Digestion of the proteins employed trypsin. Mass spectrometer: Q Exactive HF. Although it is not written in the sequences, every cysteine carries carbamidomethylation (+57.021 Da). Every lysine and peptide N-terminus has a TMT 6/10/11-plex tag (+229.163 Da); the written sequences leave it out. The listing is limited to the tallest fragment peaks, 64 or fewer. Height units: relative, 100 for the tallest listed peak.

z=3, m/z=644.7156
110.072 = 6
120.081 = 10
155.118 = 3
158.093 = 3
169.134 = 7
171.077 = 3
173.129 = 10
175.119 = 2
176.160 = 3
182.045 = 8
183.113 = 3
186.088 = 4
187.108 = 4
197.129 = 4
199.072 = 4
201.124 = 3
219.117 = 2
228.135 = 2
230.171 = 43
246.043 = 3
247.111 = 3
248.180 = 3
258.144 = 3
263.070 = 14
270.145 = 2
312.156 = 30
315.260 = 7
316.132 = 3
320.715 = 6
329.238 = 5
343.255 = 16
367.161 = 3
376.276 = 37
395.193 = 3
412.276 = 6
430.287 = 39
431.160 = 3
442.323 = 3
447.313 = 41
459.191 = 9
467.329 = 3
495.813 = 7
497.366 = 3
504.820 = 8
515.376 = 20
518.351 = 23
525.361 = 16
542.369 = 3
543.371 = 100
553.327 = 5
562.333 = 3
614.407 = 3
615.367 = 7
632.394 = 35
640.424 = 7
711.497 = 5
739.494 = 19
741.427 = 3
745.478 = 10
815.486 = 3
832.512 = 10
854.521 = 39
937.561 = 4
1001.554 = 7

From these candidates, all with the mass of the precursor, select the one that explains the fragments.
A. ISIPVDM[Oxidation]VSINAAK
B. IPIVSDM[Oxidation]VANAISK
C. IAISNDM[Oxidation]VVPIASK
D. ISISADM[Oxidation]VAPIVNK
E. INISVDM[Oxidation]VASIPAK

A: ISIPVDM[Oxidation]VSINAAK. Count of matched b and y ions: 13 for A, 6 for B, 3 for C, 4 for D and 3 for E.

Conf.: 99%
Marked peaks:
- int(NA-28), 158.093
- int(PV-28), 169.134
- int(SI-28), 173.129
- int(SI-18), 183.113
- int(NA), 186.088
- int(VS), 187.108
- int(PV), 197.129
- int(SI), 201.124
- int(M[Oxidation]V-28), 219.117
- int(IN), 228.135
- intact tag, 230.171
- int(M[Oxidation]V), 247.111
- int(DM[Oxidation]), 263.070
- int(PVD), 312.156
- a1, 315.260
- b1, 343.255
- y1, 376.276
- b2-18, 412.276
- b2, 430.287
- y2, 447.313
- int(PVDM[Oxidation]), 459.191
- a3, 515.376
- y3, 518.351
- b3-18, 525.361
- b3, 543.371
- y4-17, 615.367
- y4, 632.394
- b4, 640.424
- a5, 711.497
- b5, 739.494
- y5, 745.478
- y6-17, 815.486
- y6, 832.512
- b6, 854.521
- b7-64, 937.561
- b7, 1001.554